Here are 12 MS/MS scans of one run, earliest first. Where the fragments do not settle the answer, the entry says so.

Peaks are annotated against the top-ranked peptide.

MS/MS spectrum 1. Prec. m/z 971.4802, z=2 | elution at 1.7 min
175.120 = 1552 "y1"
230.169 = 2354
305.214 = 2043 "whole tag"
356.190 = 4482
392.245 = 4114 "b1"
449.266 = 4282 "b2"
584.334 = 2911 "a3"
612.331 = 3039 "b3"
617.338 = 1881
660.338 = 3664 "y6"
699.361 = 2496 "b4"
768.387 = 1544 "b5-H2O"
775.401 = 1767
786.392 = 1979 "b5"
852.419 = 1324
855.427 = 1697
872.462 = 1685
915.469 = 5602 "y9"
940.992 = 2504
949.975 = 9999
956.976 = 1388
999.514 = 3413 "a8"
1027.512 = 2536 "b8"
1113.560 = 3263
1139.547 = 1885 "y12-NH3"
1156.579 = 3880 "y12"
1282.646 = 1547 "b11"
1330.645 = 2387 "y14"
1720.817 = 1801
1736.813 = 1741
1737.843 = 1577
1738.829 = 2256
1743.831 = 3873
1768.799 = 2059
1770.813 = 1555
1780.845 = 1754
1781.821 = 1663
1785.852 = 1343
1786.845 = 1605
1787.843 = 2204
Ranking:
1. (+304.21)-SGYSSPGSPGTPGSR(+0.98)SR	90%

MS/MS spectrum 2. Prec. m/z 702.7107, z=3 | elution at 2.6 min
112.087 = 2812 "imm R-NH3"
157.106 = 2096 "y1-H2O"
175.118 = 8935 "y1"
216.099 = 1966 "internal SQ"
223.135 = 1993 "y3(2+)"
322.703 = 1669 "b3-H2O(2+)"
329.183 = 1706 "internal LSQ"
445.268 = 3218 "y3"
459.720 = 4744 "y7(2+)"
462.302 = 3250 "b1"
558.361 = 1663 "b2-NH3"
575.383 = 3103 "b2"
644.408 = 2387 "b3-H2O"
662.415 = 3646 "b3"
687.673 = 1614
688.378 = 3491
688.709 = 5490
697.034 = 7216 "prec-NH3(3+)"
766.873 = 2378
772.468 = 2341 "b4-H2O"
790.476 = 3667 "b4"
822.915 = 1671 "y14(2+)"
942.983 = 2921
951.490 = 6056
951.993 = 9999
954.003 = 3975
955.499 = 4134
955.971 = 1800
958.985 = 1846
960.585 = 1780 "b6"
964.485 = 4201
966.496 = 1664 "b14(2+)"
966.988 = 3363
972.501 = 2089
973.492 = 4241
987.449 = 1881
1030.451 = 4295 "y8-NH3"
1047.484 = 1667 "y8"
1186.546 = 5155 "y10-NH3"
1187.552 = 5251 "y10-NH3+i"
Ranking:
1. (+304.21)-R(+0.98)LSQIGVENTEENRR	90%

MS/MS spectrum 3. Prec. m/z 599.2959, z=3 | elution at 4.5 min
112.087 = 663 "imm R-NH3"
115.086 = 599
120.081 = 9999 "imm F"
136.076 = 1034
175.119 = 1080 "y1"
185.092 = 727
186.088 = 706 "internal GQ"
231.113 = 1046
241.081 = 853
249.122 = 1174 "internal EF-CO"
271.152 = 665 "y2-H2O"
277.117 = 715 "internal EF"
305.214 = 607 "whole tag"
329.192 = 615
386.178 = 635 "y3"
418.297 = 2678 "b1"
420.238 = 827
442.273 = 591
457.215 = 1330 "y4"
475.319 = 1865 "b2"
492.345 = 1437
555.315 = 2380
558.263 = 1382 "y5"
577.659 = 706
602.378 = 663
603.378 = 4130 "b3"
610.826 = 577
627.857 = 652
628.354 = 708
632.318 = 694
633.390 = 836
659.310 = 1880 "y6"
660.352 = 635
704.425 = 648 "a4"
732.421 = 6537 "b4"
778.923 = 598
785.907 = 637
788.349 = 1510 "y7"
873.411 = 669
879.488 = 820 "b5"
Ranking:
1. (+304.21)-LGQEFEETTAD(-18.01)NR	80%

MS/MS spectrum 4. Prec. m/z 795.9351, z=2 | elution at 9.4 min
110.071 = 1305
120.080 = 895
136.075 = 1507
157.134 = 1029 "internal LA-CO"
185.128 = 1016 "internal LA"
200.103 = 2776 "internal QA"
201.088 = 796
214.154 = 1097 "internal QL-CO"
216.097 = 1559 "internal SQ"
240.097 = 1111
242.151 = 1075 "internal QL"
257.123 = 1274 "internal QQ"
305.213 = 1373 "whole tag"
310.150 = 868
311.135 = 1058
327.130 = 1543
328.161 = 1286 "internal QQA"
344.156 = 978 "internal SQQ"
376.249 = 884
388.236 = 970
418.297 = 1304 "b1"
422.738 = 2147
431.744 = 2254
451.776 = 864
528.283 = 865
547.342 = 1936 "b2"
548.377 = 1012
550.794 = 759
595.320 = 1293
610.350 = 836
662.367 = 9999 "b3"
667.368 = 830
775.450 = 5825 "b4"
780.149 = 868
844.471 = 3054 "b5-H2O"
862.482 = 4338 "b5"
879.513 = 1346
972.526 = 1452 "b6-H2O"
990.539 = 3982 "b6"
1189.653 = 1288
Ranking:
1. (+304.21)-IEDLSQQAQLAA	99%

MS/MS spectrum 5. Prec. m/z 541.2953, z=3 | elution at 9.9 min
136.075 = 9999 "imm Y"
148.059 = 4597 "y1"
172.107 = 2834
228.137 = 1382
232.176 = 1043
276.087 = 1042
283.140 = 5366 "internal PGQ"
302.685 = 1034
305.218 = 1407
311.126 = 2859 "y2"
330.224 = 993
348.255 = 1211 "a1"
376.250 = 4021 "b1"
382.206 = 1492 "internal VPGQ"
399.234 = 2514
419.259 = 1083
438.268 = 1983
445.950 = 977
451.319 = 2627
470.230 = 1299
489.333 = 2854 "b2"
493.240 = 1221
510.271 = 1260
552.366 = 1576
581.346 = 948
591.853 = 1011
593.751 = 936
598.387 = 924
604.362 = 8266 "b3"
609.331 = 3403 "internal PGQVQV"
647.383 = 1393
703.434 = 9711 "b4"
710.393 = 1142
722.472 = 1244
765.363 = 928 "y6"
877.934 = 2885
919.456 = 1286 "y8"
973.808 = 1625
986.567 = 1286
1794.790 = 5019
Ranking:
1. (+304.21)-AIDVPGQVQVYE	99%

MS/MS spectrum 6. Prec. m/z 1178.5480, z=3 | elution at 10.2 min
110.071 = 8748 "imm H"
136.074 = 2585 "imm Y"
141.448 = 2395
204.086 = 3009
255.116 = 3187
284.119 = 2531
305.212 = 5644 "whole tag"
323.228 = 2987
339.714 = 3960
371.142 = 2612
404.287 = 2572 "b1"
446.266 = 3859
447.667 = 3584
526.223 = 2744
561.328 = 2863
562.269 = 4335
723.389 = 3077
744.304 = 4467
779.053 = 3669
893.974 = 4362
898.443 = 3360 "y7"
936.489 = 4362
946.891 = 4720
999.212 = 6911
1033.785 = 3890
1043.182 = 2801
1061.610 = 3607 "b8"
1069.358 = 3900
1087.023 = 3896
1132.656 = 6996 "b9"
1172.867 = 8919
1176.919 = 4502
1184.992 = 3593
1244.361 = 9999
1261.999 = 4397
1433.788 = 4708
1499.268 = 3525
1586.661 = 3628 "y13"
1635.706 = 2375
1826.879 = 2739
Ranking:
1. (+304.21)-VGDTITVAAWNHSASMEEEGEDC(+57.02)TLSVYR picked at isotope +2	60%

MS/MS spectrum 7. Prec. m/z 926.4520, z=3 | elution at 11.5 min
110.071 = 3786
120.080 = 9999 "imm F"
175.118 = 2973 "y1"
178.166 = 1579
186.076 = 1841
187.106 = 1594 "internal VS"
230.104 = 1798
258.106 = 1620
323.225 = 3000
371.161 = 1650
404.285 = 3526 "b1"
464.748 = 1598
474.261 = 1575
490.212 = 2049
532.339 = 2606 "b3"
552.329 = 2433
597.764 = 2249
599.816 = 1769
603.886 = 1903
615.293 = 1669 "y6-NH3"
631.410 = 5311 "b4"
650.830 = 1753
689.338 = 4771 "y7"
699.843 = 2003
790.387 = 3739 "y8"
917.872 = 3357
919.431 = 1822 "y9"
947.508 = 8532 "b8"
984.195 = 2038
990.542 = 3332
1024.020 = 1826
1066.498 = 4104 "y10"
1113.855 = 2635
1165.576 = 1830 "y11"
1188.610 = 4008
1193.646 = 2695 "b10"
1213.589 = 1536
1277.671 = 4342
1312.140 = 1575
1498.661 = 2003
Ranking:
1. (+304.21)-VGAVGDSGFVSSEDVFETGPAMASR picked at isotope +1	90%

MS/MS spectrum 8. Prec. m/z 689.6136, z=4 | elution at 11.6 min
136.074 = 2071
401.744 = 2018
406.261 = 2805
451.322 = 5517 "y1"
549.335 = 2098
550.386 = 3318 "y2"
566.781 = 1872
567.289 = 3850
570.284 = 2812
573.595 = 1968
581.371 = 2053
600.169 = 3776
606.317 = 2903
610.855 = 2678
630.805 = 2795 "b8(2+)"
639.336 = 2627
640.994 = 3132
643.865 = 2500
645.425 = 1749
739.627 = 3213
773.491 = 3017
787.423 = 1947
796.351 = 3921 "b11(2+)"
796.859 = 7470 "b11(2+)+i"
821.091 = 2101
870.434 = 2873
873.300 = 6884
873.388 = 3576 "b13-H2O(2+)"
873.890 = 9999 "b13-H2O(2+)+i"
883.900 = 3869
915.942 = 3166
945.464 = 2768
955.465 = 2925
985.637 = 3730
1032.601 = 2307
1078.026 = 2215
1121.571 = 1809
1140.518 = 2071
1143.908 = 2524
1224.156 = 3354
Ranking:
1. (+304.21)-C(+57.02)EVMHGIEDSEATLEVVVK(+304.21) picked at isotope +2	55%

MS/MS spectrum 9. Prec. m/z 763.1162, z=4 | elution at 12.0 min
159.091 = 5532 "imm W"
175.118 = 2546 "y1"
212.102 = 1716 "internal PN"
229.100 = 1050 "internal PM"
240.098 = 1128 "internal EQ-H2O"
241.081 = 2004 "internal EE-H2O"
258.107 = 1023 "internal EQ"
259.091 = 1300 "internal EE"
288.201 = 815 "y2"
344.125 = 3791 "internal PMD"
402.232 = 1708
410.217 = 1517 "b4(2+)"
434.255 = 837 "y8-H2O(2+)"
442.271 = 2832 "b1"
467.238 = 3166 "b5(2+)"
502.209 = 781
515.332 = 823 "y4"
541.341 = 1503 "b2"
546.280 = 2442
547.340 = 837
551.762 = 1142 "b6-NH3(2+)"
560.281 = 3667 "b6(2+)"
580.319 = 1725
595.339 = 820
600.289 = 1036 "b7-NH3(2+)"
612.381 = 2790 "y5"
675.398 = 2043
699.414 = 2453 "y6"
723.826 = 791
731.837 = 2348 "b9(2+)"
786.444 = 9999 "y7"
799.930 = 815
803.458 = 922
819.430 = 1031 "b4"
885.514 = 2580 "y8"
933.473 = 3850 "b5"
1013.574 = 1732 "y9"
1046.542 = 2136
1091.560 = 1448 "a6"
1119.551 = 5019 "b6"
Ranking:
1. (+304.21)-HVYDNWPMDWEEEQVSSPNILR picked at isotope +1	99%

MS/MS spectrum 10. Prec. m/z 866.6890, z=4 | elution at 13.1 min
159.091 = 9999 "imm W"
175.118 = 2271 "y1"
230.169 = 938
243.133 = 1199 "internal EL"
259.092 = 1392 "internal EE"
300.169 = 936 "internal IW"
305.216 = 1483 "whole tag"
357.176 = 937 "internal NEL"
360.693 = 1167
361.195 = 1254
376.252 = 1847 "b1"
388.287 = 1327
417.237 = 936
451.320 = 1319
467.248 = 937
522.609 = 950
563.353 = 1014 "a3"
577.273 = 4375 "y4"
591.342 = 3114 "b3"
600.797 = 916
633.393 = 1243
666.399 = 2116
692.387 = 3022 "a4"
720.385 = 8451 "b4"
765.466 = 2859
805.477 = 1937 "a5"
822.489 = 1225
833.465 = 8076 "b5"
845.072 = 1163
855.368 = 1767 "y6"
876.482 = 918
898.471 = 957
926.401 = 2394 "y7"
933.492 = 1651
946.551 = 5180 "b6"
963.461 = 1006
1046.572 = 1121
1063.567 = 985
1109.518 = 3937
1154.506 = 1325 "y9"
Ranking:
1. (+304.21)-ATNELIWLNEK(+304.21)EEEEVAYDWSER picked at isotope +2	90%

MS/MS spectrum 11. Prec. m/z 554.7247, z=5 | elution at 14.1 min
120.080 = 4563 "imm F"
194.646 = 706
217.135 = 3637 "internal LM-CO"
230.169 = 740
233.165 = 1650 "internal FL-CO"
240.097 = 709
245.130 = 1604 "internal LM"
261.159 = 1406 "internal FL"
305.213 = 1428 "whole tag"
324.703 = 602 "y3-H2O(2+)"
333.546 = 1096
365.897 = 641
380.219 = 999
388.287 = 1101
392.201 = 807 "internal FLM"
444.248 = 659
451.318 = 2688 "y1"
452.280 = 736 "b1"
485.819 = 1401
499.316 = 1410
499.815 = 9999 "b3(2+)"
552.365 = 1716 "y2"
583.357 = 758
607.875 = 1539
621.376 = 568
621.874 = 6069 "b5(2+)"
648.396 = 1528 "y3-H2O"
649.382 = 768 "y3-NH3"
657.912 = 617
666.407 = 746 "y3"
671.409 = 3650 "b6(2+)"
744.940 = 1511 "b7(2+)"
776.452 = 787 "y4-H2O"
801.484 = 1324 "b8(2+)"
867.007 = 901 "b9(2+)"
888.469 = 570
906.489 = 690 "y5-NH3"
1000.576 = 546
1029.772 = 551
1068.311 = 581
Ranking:
1. (+304.21)-FNK(+304.21)PFVFLMIEQNTK(+304.21) picked at isotope +1	99%

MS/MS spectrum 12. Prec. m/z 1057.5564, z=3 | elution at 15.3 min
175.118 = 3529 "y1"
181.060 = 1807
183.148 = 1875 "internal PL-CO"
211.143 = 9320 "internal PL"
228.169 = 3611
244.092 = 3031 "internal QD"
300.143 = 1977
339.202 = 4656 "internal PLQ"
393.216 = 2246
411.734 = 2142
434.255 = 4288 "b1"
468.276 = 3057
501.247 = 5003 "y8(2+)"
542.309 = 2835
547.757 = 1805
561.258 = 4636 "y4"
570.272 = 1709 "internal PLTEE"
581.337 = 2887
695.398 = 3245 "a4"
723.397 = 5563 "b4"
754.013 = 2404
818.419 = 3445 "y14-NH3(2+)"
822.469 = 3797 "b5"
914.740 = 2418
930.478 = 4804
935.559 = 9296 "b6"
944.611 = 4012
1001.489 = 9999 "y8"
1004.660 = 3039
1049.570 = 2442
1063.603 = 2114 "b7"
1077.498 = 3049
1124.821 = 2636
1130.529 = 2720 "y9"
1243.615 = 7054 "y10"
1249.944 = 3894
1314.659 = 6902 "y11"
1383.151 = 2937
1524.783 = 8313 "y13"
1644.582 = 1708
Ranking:
1. (+304.21)-EFAAVLQDEPLQPLALEPLTEEEQR picked at isotope +1	99%

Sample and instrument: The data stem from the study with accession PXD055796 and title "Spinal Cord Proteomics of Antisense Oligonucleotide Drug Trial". The origin of the sample is Homo sapiens. Sample conditions: run type: fraction series; material: spinal cord tissue; extract: high-pH reversed-phase peptide fraction; fraction: 60. The enzyme used for digestion was trypsin. The mass spectrometer used was Orbitrap Astral, with HCD as the fragmentation method.